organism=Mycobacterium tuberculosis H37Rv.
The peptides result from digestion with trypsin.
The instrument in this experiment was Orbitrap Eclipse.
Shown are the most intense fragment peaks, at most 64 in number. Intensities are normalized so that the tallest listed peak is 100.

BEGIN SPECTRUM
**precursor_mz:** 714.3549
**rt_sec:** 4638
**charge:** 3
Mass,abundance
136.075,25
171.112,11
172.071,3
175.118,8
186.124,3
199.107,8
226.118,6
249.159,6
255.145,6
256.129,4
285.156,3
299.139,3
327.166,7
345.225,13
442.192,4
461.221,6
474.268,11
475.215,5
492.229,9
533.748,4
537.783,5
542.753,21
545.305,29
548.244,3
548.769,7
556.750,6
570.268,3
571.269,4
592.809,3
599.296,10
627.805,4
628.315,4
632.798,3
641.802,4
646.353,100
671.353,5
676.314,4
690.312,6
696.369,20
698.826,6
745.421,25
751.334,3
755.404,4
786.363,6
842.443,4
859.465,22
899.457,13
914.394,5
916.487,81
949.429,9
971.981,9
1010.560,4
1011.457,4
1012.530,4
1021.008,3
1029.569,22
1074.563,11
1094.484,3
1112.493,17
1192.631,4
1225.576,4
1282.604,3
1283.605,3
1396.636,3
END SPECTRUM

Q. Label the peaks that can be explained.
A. {"y1 +R": 175.12, "y3 +GL": 345.23, "y4 +E": 474.27, "y5 +A": 545.31, "y6 +T": 646.35, "y7 +V": 745.42, "y8 +N": 859.47, "y9 +G": 916.49, "y10 +L": 1029.57, "y11 +Y": 1192.63, "y18 2+": 971.98, "b2 +TP": 199.11, "b3 +G": 256.13, "b4 +A": 327.17, "b8": 786.36, "b9 +Y": 949.43, "b9 2+": 475.22, "b10 +Y": 1112.49, "b10 2+": 556.75, "b11 +L": 1225.58, "b12 +G": 1282.60, "b12 2+": 641.80, "b13 +N": 1396.64, "b13 2+": 698.83, "y8-NH3": 842.44, "y9-NH3": 899.46, "b10-H2O": 1094.48, "b12-H2O 2+": 632.80, "b13-NH3 2+": 690.31, "a2": 171.11, "internal-GN": 172.07, "internal-PGA": 226.12, "internal-LGN": 285.16, "internal-PGATD": 442.19, "immonium Y": 136.08, "b12 13C": 1283.61}

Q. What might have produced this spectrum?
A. TPGATDKDYYLGNVTAEGLR (confidence 99%)